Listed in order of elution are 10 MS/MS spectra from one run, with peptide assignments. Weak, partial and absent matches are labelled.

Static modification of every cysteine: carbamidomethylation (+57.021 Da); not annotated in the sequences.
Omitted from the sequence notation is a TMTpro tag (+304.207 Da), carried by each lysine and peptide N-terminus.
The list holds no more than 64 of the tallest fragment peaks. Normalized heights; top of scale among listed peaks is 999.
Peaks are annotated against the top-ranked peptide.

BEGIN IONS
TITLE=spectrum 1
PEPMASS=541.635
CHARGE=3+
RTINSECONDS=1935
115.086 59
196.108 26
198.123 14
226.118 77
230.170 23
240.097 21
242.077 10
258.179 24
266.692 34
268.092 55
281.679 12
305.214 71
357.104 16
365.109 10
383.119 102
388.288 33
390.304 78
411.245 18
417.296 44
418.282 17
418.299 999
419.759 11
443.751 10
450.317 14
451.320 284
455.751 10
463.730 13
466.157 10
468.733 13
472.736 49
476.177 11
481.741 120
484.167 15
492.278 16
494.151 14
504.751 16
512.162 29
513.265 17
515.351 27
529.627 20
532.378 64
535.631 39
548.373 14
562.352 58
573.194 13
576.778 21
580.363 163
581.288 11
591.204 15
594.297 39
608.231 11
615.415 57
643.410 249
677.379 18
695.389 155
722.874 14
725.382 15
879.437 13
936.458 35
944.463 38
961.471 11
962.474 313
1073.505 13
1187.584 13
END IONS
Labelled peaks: none
Peptide: unassigned

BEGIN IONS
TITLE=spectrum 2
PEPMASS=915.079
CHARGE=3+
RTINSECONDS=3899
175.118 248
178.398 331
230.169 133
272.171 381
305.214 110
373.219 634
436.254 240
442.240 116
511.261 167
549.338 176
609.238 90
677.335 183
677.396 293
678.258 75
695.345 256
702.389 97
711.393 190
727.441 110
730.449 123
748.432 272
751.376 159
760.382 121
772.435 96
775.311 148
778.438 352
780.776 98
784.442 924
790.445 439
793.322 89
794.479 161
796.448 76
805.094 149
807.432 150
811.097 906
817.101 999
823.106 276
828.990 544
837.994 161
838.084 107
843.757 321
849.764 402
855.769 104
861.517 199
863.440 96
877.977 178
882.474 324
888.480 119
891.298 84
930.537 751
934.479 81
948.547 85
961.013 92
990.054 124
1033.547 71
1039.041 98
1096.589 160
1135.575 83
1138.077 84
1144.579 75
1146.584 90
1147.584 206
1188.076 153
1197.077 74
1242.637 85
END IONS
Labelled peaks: 930.537 -> b6-H3PO4, 373.219 -> y3, 677.396 -> b3, 748.432 -> b4, 175.118 -> y1, 436.254 -> b1, 861.517 -> b5, 877.977 -> b10-H3PO4^2+, 549.338 -> b2, 794.479 -> b9-H3PO4^2+, 730.449 -> b8-H3PO4^2+, 442.240 -> y4-H3PO4, 305.214 -> tag ion, 609.238 -> y5-H3PO4, 793.322 -> y7-H3PO4, 891.298 -> y7
Peptide: MLQAIS[+79.9663]PKQS[+79.9663]PSS[+79.9663]S[+79.9663]PTR
How sure: good
Not ruled out: MLQAIS[+79.9663]PKQS[+79.9663]PS[+79.9663]SS[+79.9663]PTR [speculative]
These differ only in where the modification sits.
Intensity explained: 26%
Order not shown by the fragments: S6-S10, P11-S14, P15-T16

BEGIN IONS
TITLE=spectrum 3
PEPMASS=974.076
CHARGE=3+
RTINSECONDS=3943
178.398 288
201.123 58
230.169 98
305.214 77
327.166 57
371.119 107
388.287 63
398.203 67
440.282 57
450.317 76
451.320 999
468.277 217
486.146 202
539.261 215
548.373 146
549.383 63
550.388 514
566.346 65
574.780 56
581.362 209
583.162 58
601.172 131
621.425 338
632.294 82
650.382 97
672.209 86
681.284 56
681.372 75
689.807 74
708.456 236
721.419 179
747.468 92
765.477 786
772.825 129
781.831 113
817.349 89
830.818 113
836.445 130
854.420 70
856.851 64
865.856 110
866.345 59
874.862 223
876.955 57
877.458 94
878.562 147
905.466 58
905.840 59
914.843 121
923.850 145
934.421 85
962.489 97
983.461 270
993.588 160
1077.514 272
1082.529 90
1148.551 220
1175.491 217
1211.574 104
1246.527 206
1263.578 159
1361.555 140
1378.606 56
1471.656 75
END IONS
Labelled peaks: 451.320 -> y1, 765.477 -> y5, 550.388 -> y2, 621.425 -> y3, 708.456 -> y4, 1175.491 -> b8-H3PO4, 468.277 -> b1, 581.362 -> b2, 1246.527 -> b9-H3PO4, 721.419 -> b4-H3PO4, 993.588 -> y7, 878.562 -> y6, 1361.555 -> b10-H3PO4, 836.445 -> b5-H3PO4, 650.382 -> b3-H3PO4, 747.468 -> y5-H2O, 934.421 -> b5, 305.214 -> tag ion, 440.282 -> a1
Peptide: YLS[+79.9663]ADS[+79.9663]GDADDS[+79.9663]DADLGSAVK
How sure: firm
Intensity explained: 50%
Order not shown by the fragments: S3-D5, S6-A14

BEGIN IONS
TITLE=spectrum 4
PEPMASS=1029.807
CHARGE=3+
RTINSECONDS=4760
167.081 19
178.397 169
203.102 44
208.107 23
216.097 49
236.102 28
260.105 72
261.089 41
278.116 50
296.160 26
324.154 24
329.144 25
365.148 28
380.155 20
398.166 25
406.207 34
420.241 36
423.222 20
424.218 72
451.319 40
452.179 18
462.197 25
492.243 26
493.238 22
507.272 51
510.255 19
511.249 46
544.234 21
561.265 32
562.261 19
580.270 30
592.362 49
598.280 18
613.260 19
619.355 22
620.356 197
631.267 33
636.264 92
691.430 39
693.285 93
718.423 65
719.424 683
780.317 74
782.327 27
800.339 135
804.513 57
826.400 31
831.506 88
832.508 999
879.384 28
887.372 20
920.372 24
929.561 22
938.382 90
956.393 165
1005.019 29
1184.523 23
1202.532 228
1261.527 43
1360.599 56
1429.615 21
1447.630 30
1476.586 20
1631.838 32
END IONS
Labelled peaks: 832.508 -> b5, 719.424 -> b4, 1202.532 -> y12, 620.356 -> b3, 693.285 -> y7, 636.264 -> y6, 780.317 -> y8, 260.105 -> y2-H2O, 424.218 -> internal PPTQ, 804.513 -> a5, 507.272 -> b2, 278.116 -> y2, 216.097 -> internal QS, 592.362 -> a3, 511.249 -> internal PPTQS, 261.089 -> y2-NH3, 691.430 -> a4, 420.241 -> b1, 1631.838 -> b13, 365.148 -> y3, 879.384 -> y9, 296.160 -> internal PPT, 329.144 -> internal SGPS, 324.154 -> internal PPE, 1184.523 -> y12-H2O, 929.561 -> b6, 423.222 -> internal PPEV, 510.255 -> internal PPEVS, 598.280 -> internal PPTQSS, 452.179 -> y4
Peptide: DSLVLPPTQSSSDSS[+79.9663]PPEVSGPSSSQM
How sure: fair
Not ruled out: DSLVLPPTQSSSDS[+79.9663]SPPEVSGPSSSQM [speculative]; DSLVLPPT[+79.9663]QSSSDSSPPEVSGPSSSQM [speculative]
These differ only in where the modification sits.

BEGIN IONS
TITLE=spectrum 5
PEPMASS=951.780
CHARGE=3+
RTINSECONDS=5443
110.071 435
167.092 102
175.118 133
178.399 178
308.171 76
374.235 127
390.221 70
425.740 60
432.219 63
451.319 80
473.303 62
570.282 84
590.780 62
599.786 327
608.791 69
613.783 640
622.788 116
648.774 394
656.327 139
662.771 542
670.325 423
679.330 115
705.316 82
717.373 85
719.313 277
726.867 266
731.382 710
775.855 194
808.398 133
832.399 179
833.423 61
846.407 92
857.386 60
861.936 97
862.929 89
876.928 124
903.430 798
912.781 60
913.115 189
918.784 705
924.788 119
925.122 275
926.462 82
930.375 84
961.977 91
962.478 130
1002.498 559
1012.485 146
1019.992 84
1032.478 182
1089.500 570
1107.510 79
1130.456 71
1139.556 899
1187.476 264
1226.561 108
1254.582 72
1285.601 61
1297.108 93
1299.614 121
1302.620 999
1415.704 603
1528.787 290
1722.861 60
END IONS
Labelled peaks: 1302.620 -> y10, 1139.556 -> y9, 903.430 -> y7, 731.382 -> y5, 918.784 -> p-H3PO4^3+, 613.783 -> b9-H3PO4^2+, 1415.704 -> y11, 1089.500 -> b8-H3PO4, 1002.498 -> y8, 662.771 -> b9^2+, 110.071 -> immonium H, 670.325 -> b10-H3PO4^2+, 1528.787 -> y12, 719.313 -> b10^2+, 726.867 -> b11-H3PO4^2+, 1187.476 -> b8, 775.855 -> b11^2+, 1032.478 -> b7-H3PO4, 832.399 -> b5-H3PO4, 1012.485 -> b16-H3PO4^2+, 175.118 -> y1, 808.398 -> b12-H3PO4^2+, 962.478 -> y16^2+ 13C, 876.928 -> b13-H3PO4^2+, 1226.561 -> b9-H3PO4, 861.936 -> y14^2+, 846.407 -> y6, 961.977 -> y16^2+, 717.373 -> b4-H3PO4, 570.282 -> y9^2+, 930.375 -> b5, 926.462 -> y15^2+, 308.171 -> internal GHL, 1130.456 -> b7, 432.219 -> y3, 473.303 -> b2-H3PO4, 1285.601 -> y10-NH3, 833.423 -> y13^2+, 857.386 -> b12^2+, 1722.861 -> y14
Peptide: S[+79.9663]VEDDAEGHLIYHVGDWLQER at M+1
How sure: firm
Intensity explained: 79%
Order not shown by the fragments: S1-D5, W17-L18, Q19-E20

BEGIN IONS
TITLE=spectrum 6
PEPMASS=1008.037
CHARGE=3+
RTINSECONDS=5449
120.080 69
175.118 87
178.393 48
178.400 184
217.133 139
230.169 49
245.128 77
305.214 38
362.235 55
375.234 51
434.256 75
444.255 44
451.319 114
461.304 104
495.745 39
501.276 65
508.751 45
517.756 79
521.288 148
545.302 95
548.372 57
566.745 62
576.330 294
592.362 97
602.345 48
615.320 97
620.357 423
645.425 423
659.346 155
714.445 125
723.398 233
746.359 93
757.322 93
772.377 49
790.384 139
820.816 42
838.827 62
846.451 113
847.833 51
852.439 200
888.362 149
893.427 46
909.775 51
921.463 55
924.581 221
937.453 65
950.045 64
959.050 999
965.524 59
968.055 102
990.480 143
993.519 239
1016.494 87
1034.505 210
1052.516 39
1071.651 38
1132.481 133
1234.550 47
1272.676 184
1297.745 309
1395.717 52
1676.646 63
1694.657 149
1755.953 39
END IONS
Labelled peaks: 576.330 -> b3, 723.398 -> b4, 1034.505 -> y9-H3PO4, 852.439 -> b5, 659.346 -> y6-H3PO4, 888.362 -> y7, 790.384 -> y7-H3PO4, 1132.481 -> y9, 461.304 -> b2, 545.302 -> y5-H3PO4, 757.322 -> y6, 175.118 -> y1, 517.756 -> y9-H3PO4^2+, 120.080 -> immonium F, 937.453 -> y8-H3PO4, 566.745 -> y9^2+, 362.235 -> b1, 921.463 -> b6-H3PO4, 375.234 -> y3, 444.255 -> y4-H3PO4, 305.214 -> tag ion
Peptide: GVDFES[+79.9663]S[+79.9663]EDDDDDPFMNTS[+79.9663]SLR
How sure: good
Intensity explained: 30%
Order not shown by the fragments: S6-D13, P14-F15, N17-S19, S20-L21

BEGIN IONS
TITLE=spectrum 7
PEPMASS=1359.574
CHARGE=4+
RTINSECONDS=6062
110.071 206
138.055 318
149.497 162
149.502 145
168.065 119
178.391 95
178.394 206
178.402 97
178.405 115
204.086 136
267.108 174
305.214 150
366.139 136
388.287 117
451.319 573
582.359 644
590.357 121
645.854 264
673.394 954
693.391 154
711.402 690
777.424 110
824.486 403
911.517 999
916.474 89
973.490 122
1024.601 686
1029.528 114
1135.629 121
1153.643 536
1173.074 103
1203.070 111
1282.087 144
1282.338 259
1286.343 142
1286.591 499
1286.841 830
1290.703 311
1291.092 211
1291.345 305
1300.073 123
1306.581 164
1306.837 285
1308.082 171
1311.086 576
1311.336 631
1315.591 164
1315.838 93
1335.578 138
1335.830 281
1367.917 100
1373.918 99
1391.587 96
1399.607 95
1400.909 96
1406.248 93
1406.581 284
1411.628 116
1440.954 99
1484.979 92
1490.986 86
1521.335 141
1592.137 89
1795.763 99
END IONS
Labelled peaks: 911.517 -> y5, 673.394 -> b3-H3PO4, 711.402 -> y3, 1024.601 -> y6, 582.359 -> y2, 451.319 -> y1, 1153.643 -> y7, 824.486 -> y4, 1290.703 -> y8, 645.854 -> y8^2+, 110.071 -> immonium H, 267.108 -> internal HE, 693.391 -> y3-H2O, 305.214 -> tag ion, 590.357 -> b2, 1135.629 -> y7-H2O, 1029.528 -> y14^2+, 1795.763 -> b12-H3PO4
Peptide: ERT[+79.9663]PES[+79.9663]EEENVEWETNRDDS[+79.9663]DNGDINYDYVHELSLEMK
How sure: tentative
Not ruled out: ERT[+79.9663]PES[+79.9663]EEENVEWET[+79.9663]NRDDSDNGDINYDYVHELSLEMK [speculative]; ERT[+79.9663]PESEEENVEWET[+79.9663]NRDDS[+79.9663]DNGDINYDYVHELSLEMK [speculative]
These differ only in where the modification sits.

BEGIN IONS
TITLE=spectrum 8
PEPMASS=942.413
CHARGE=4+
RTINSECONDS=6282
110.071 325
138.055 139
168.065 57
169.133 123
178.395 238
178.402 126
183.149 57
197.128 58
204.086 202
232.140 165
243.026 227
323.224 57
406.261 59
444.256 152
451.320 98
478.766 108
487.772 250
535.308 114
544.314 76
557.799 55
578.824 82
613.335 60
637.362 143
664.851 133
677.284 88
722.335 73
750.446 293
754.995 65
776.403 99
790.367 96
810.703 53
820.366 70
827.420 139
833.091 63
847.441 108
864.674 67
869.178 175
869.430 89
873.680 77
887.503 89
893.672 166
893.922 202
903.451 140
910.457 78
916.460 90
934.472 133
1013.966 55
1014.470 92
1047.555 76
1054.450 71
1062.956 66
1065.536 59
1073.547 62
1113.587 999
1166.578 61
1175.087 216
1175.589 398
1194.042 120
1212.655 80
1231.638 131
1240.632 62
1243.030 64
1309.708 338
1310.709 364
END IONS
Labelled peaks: 1113.587 -> y10, 1310.709 -> y12 13C, 1309.708 -> y12, 110.071 -> immonium H, 750.446 -> b4, 232.140 -> y2, 444.256 -> b5^2+, 637.362 -> b3, 903.451 -> y8, 535.308 -> b7-H3PO4^2+, 478.766 -> b6-H3PO4^2+, 790.367 -> y7, 887.503 -> b5, 677.284 -> y6, 578.824 -> b8-H3PO4^2+, 1212.655 -> y11
Peptide: AFNLHS[+79.9663]LSS[+79.9663]ES[+79.9663]EDETEHPVPIILSNEDGR
How sure: speculative
Not ruled out: AFNLHS[+79.9663]LSSES[+79.9663]EDET[+79.9663]EHPVPIILSNEDGR [speculative]; AFNLHS[+79.9663]LSS[+79.9663]ESEDET[+79.9663]EHPVPIILSNEDGR [speculative]; AFNLHSLS[+79.9663]S[+79.9663]ES[+79.9663]EDETEHPVPIILSNEDGR [speculative]
These differ only in where the modification sits.

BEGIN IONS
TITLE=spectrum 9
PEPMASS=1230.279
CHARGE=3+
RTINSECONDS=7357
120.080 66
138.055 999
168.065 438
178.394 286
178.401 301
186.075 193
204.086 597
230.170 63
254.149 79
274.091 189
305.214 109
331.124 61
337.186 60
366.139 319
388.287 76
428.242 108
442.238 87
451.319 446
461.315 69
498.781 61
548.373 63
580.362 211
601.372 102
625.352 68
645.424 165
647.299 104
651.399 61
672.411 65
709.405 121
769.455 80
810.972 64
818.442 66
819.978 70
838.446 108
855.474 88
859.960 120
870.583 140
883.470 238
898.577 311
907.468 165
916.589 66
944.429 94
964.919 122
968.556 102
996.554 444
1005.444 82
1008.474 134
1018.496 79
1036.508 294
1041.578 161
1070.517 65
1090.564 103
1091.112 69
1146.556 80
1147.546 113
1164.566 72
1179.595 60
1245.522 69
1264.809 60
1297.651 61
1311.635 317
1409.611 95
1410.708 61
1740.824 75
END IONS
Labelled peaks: 451.319 -> y1, 996.554 -> b6, 1311.635 -> y8-H3PO4, 898.577 -> b6-H3PO4, 1036.508 -> y6-H3PO4, 883.470 -> b5, 580.362 -> y2, 907.468 -> y5-H3PO4, 1041.578 -> b18-H3PO4^2+, 709.405 -> y3, 859.960 -> b14-H2O^2+, 305.214 -> tag ion, 838.446 -> y4, 1090.564 -> b18^2+, 968.556 -> a6, 601.372 -> b3-H3PO4, 1409.611 -> y8, 855.474 -> a5, 442.238 -> b5^2+, 1005.444 -> y5, 769.455 -> b13-H3PO4^2+, 254.149 -> internal PGV, 1740.824 -> y12-H3PO4, 1164.566 -> y7-H3PO4, 819.978 -> b14-H3PO4^2+, 1091.112 -> b19-H3PO4^2+, 1245.522 -> y7-NH3, 461.315 -> b1, 625.352 -> b9^2+, 120.080 -> immonium F, 818.442 -> b13^2+, 672.411 -> b4-H3PO4, 331.124 -> internal SNE, 498.781 -> b6^2+, 1410.708 -> y9-H3PO4, 1297.651 -> y21-H3PO4^2+, 1264.809 -> b10-H3PO4
Peptide: RAS[+79.9663]AILPGVLGSETLSNEVFQES[+79.9663]EEEK at M+1
How sure: firm
Intensity explained: 49%
Order not shown by the fragments: A2-I5, P7-V9, L10-E13, T14-E18, F20-E22

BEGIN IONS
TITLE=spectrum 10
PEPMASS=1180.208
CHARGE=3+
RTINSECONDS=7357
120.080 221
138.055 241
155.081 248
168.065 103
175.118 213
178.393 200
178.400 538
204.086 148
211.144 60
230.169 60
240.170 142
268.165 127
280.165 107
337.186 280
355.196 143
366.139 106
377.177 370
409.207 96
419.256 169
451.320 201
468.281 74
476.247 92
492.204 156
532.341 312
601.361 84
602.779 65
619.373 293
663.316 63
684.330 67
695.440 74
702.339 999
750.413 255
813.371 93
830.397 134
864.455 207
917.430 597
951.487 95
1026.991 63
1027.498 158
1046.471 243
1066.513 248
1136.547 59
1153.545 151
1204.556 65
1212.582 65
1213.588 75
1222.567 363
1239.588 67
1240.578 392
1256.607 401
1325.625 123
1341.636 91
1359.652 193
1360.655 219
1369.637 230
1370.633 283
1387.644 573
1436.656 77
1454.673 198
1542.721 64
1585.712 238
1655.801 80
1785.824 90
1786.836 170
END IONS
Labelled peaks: 702.339 -> y6, 917.430 -> y8, 1387.644 -> b10, 1256.607 -> y11, 1240.578 -> b9, 377.177 -> y3, 1222.567 -> b9-H2O, 532.341 -> b2, 619.373 -> b3, 1370.633 -> b10-H2O 13C, 750.413 -> b4, 1066.513 -> b7, 155.081 -> internal PG, 1046.471 -> y9, 1585.712 -> y14-H3PO4, 1369.637 -> b10-H2O, 120.080 -> immonium F, 1360.655 -> a10 13C, 175.118 -> y1, 864.455 -> b5, 1454.673 -> y13-H3PO4, 1359.652 -> a10, 1786.836 -> y16-H3PO4 13C, 419.256 -> b1, 1027.498 -> y19-H3PO4^2+ 13C, 492.204 -> y4, 1153.545 -> b8, 355.196 -> internal PGIS, 830.397 -> y7, 268.165 -> internal PGI, 1325.625 -> y12-H3PO4, 951.487 -> b6, 813.371 -> y7-NH3, 1785.824 -> y16-H3PO4, 601.361 -> b3-H2O, 1213.588 -> a9 13C, 468.281 -> internal PGISI, 684.330 -> y6-H2O, 1239.588 -> y11-NH3, 1212.582 -> a9, 1026.991 -> y19-H3PO4^2+, 663.316 -> y12-H3PO4^2+, 211.144 -> internal PL
Peptide: NISMNSDSSFPGISIMES[+79.9663]PLESQPLDSDR at M+1
How sure: firm
Intensity explained: 77%
Order not shown by the fragments: P11-S18, P19-L20, P24-L25, S27-D28

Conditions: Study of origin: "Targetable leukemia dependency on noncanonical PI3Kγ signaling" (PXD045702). Taxonomy: Homo sapiens. Digested with trypsin. These are HCD spectra acquired on Orbitrap Fusion Lumos.